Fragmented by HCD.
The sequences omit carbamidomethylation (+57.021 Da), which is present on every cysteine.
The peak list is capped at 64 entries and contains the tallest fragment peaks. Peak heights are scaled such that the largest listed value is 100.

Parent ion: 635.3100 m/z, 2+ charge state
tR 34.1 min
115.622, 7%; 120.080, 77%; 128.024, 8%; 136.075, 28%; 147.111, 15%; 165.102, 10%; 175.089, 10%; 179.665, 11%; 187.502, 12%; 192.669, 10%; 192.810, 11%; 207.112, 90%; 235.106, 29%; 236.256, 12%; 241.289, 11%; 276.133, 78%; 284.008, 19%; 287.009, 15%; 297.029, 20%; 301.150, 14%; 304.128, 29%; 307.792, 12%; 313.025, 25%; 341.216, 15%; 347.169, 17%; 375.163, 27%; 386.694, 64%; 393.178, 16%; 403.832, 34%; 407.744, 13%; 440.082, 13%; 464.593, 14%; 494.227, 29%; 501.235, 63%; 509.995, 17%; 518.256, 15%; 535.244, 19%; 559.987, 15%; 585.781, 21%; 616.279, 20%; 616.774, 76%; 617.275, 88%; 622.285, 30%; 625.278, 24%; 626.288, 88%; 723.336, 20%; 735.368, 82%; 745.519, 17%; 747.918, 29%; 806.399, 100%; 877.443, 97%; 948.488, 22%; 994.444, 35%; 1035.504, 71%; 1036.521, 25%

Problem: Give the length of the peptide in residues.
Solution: Residue count: 12.

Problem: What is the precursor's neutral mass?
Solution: 1268.605 Da; that is (m/z − 1.00728) times 2.

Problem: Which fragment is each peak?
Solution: 136.075: immonium Y; 147.111: y1; 207.112: a2; 235.106: b2; 301.150: SAAA internal; 304.128: b3-H2O; 375.163: b4-H2O; 393.178: b4; 494.227: y4; 518.256: y10++; 535.244: b6; 622.285: y5; 735.368: y6; 806.399: y7; 877.443: y8; 948.488: y9; 1035.504: y10

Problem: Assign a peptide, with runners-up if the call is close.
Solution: AYSAAALQEAM[Oxidation]K
Assignment confidence: 99%
Not ruled out: -

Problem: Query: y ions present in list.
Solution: y1, y4, y5, y6, y7, y8, y9 and y10.

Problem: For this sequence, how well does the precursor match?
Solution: That is an error of -1.3 ppm, since the calculated m/z is 635.3108.